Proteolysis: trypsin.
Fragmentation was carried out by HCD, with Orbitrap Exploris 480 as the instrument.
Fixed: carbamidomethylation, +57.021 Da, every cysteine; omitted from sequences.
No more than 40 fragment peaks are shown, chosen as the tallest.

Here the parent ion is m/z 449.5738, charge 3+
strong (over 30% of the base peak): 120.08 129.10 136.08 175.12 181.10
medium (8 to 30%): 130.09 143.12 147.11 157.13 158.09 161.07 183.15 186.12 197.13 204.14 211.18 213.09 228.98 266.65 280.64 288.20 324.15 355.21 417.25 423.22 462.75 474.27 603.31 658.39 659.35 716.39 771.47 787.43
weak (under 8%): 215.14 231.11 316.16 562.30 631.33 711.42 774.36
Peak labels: y1 175.12; y4 474.27; y5 603.31; y6 716.39; y7 787.43; y8++ 462.75; b4 423.22; b5++ 280.64; b6++ 316.16; y1-NH3 158.09
Ranking:
1. PPDLHAIEEAVR: firm, 99%
Mods: none; Bond coverage: 6 of 11; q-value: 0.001; Termini: one end was not made by the enzyme; Order not fixed by the main ion series: P1-L4, E9-V11